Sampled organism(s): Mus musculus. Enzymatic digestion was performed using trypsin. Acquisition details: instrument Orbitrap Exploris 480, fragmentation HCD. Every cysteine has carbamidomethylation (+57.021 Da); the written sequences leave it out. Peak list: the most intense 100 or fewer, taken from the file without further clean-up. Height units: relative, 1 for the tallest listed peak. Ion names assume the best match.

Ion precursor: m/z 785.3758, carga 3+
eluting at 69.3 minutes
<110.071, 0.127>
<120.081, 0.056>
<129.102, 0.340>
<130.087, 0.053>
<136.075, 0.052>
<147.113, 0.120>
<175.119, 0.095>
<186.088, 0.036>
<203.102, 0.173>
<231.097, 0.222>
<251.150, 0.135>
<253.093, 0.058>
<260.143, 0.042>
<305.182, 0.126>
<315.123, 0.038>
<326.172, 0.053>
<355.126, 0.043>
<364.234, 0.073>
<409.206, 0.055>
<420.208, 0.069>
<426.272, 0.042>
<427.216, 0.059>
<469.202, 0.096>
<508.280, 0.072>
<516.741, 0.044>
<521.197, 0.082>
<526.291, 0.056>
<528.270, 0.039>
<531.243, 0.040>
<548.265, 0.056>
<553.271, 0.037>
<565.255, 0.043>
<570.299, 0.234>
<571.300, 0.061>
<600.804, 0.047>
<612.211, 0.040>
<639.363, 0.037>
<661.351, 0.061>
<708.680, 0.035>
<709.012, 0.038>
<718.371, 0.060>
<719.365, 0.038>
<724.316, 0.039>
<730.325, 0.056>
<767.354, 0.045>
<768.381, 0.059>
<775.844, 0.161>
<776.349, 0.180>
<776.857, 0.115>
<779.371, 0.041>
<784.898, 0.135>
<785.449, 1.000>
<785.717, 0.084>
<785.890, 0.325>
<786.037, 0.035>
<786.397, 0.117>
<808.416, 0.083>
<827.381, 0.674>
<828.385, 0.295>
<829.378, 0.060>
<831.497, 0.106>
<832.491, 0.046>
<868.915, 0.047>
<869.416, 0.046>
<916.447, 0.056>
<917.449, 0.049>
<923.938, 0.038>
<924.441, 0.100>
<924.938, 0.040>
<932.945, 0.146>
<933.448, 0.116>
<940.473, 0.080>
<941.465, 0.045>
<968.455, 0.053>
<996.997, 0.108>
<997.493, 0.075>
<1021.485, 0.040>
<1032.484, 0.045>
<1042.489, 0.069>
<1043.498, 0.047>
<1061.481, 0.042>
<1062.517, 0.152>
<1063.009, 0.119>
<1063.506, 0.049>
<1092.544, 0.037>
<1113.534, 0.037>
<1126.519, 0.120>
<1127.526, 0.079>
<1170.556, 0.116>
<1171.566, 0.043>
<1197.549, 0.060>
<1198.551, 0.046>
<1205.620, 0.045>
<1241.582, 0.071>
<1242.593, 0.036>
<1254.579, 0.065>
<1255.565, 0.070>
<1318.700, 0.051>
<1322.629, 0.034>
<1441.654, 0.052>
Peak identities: y1 +K (147.11), y3 +GT (305.18), y4 +D (420.21), y5 +Q (548.27), y6 +L (661.35), y7 +F (808.42), y8 +C (968.46), y10 +GT (1126.52), y12 +PV (1322.63), y15^2 +ERE (868.92), y16^2 +Q (932.95), y17^2 +K (997.00), y18^2 +M (1062.52), y18^3 (708.68), b2 +TE (231.10), b8 (1032.48), b8^2 (516.74), y1-H2O (129.10), y1-NH3 (130.09), y5-NH3 (531.24), y16-H2O^2 (923.94), y16-NH3^2 (924.44), a2 (203.10), parent-H2O^3 (779.37), int EPV (326.17), imm F (120.08), y18^3 isotope (709.01), y15^2 isotope (869.42), y16-NH3^2 isotope (924.94), y16^2 isotope (933.45), y17^2 isotope (997.49), y10 isotope (1127.53)
Best hit: TEMKQEREPVGTCFLQDGTK
Certainty: very high
Also possible: none
Modified residues: only the fixed ones
Theoretical neutral mass: 2353.1042 Da
Intensity explained: 30%
Cleavages seen: 13 of 19
Source protein: Integrin alpha-V (Itgav, P43406)
Residues: 146-165
Organism: Mus musculus